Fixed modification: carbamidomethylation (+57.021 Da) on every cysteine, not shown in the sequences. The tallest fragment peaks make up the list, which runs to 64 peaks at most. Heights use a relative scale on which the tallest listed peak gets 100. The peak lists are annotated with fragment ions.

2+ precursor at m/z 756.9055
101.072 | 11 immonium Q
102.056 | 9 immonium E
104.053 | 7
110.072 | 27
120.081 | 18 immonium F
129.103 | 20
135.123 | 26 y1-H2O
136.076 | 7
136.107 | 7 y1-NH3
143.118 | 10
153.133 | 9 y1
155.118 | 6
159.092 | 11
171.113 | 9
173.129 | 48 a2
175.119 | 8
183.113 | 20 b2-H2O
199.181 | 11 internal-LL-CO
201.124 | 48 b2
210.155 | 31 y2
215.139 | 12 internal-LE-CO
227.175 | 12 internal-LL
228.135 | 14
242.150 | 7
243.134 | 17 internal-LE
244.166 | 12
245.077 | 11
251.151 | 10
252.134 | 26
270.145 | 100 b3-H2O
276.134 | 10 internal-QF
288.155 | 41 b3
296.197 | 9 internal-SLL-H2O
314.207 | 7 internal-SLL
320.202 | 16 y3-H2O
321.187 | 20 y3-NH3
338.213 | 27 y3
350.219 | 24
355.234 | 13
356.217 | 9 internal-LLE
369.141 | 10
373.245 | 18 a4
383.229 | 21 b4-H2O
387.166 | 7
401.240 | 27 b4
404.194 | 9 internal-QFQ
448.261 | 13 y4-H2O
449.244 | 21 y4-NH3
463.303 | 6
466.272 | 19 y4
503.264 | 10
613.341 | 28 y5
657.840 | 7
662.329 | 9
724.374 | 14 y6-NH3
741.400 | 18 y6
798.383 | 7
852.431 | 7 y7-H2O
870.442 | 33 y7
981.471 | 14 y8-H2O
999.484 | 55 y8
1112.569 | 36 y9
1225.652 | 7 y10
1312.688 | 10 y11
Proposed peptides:
  ISSLLEEQFQQGK(+6) 99%
Mods: a heavy SILAC label on K13
Elemental formula: C60[13C]6H107N17O23
Precursor mass error: +2.5 ppm
Backbone bonds with an ion: 11 of 12
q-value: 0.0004
Protein: Small ribosomal subunit protein eS8 (Rps8, P62242)
Protein's organism: Mus musculus
Neutral mass: 1511.796 Da

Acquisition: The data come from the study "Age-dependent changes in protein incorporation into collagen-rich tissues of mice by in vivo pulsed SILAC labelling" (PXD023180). Sampled organism(s): Mus musculus. Male mice were fed a heavy-lysine SILAC diet for 3-week pulses at different ages (weaning to 7 weeks, with or without a 3-week light chase; 12–15 weeks; 42–45 weeks). The study measured new protein incorporation into cartilage, bone, skin and plasma to follow proteome turnover during skeletal growth and ageing. Sample conditions: treatment: pulsed SILAC heavy lysine diet. Digestion of the proteins employed trypsin. Precursor fragmentation: HCD.